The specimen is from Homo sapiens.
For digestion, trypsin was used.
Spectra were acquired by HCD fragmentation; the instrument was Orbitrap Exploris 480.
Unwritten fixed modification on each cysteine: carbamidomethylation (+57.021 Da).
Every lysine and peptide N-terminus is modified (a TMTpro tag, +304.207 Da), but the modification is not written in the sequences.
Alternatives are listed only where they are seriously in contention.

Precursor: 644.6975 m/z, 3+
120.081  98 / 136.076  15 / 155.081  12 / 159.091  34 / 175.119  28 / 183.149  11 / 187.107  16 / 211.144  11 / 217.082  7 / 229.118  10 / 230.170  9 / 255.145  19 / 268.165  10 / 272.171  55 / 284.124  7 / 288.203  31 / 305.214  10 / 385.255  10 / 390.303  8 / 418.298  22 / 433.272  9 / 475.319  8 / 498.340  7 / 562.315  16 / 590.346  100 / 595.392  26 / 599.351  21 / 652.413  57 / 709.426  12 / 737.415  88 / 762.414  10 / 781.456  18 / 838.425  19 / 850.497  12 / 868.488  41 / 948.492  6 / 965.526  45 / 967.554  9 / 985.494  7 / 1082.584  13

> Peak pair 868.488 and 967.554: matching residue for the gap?
A difference of 99.066 is observed; it matches valine (V), residue mass 99.068.

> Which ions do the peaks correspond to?
y1 +R 175.119
y2 +P 272.171
y3 +I 385.255
y4 +L 498.340
y5 +P 595.392
y6 +G 652.413
y7 +E 781.456
y8 +S 868.488
y9 +V 967.554
y10 +D 1082.584
b1 +I 418.298
b2 +G 475.319
b3 +D 590.346
b4 +F 737.415
b5 +I 850.497
b6 +D 965.526
y2-NH3 255.145
a1 390.303
int GP 155.081
int PL-CO 183.149
int VS 187.107
int PL 211.144
int SE 217.082
int ID 229.118
int GPL 268.165
int EGP 284.124
imm. F 120.081
tag ion 305.214

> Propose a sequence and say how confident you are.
{"IGDFIDVSEGPLIPR": "confident"}
Probable second peptide in the scan: QEFEFWYPVDLR/3 at m/z 645.00, with y2 288.203, b2 562.315, y5 599.351, y6 762.414, b4 838.425, y7 948.492, b5 985.494